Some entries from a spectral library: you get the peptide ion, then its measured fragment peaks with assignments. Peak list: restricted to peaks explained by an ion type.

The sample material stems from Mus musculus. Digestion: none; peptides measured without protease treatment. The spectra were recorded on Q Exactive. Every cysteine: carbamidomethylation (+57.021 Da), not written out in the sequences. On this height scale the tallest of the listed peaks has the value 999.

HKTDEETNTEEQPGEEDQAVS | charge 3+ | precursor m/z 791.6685
101.0698	147	immonium Q
102.0555	86	immonium E
106.0500	86	y1
110.0717	85	immonium H
155.0816	83	int. PG
171.1125	64	int. AV
205.1181	137	y2
216.0977	90	int. TN
231.0974	69	int. ET
244.0918	108	int. DQ
284.1239	203	int. PGE
413.1667	155	int. PGEE
593.2510	83	b10^2
656.2515	301	int. PGEEDQ
713.2959	72	b12-17^2
740.3112	70	b6
841.3632	58	b7
927.8641	107	b16^2
931.4058	68	y9
1038.4331	105	b9-18
1040.8951	62	b18-17^2
1049.4307	160	b18^2
1084.9482	258	b19^2
1314.5320	218	b11
1424.5809	173	b12-18
1442.6001	999	b12
1725.6987	212	b15
1969.7540	253	b17
2150.8306	308	b19-18
2168.8647	599	b19
Confidence in the match: 99%

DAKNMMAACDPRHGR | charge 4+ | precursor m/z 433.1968
104.0528	129	immonium M
110.0713	25	immonium H
133.0424	15	immonium C(cam)
159.0755	25	a2
175.1185	40	y1
187.0706	21	b2
203.0843	11	int. MA
254.1609	19	int. PR
276.0638	27	int. CD
297.1550	10	b3-18
315.1644	18	b3
369.1967	48	y3
411.1975	15	b4-18
418.1387	10	int. AACD
429.2069	47	b4
532.2529	53	a5
543.2215	35	b5-17
560.2484	113	b5
605.3218	89	y5-17
622.3574	999	y5
691.2852	14	b6
880.3798	13	y7-17
897.4070	34	y7
968.4438	107	y8
1022.4536	19	y9-17
1039.4778	363	y9
1170.5215	45	y10
1415.5874	10	y12
Confidence in the match: 99%

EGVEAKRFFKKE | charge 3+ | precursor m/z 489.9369
102.0550	523	a1
120.0806	999	immonium F
148.0598	234	y1
159.0763	154	a2
276.1542	158	y2
587.8214	152	b10-18^2
1035.5975	160	y8-18
1053.6201	588	y8
1164.6621	389	y9-18
1182.6609	604	y9
1281.7177	728	y10
1302.7291	447	b11-18
1320.7340	197	b11
1338.7524	151	y11
Confidence in the match: 99%